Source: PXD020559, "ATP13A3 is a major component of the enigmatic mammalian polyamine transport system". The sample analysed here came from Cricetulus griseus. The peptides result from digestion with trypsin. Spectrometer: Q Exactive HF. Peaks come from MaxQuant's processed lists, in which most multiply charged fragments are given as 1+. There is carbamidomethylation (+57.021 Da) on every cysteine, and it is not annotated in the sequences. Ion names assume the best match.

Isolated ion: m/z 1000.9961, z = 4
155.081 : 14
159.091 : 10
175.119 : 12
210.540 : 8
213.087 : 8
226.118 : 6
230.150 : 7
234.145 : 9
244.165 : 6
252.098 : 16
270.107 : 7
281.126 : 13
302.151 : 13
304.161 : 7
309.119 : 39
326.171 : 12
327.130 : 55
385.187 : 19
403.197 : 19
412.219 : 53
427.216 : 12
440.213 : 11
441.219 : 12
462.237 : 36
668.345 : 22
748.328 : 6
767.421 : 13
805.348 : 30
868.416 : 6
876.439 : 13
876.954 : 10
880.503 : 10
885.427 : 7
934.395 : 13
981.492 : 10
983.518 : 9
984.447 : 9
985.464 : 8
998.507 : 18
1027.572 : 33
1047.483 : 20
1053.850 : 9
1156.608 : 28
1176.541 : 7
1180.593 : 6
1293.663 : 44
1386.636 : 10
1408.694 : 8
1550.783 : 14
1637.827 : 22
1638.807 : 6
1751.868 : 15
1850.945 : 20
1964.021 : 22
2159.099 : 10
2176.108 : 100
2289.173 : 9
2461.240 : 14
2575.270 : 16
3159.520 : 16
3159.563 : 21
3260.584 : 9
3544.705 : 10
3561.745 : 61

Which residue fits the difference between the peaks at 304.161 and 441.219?
Peak-to-peak difference 137.058; matches histidine (H), residue mass 137.059.

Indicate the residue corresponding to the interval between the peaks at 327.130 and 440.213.
gap=113.083; residue=leucine or isoleucine (L/I); residue mass=113.084

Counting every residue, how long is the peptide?
37 residues in total.

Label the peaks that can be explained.
| m/z | ion |
|---|---|
| 175.119 | y1 +R |
| 304.161 | y2 +E |
| 441.219 | y3 +H |
| 668.345 | y5 +NL |
| 767.421 | y6 +V |
| 880.503 | y7 +L |
| 1027.572 | y8 +F |
| 1156.608 | y9 +E |
| 1293.663 | y10 +H |
| 1550.783 | y13 +GSL |
| 1637.827 | y14 +S |
| 1751.868 | y15 +N |
| 876.439 | y15^2+ |
| 1850.945 | y16 +V |
| 1964.021 | y17 +I |
| 2176.108 | y19 +PD |
| 2289.173 | y20 +L |
| 2575.270 | y23 +DGN |
| 3159.563 | y28 |
| 1053.850 | y28^3+ |
| 3260.584 | y29 +T |
| 3561.745 | y32 +PGF |
| 270.107 | b3 +[-17.0265]-QAS |
| 327.130 | b4 +G |
| 440.213 | b5 +I |
| 2159.099 | y19-NH3 |
| 3544.705 | y32-NH3 |
| 252.098 | b3-H2O |
| 309.119 | b4-H2O |
| 1408.694 | b14-H2O |
| 155.081 | a2 |
| 412.219 | a5 |
| 213.087 | internal PD |
| 302.151 | internal PGF |
| 326.171 | internal LPD |
| 403.197 | internal PGFT |

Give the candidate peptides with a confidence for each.
[-17.0265]-QASGIPGFTPTEEKDGNLPDIVNSGSLHEFLVNLHER (prob. 99%)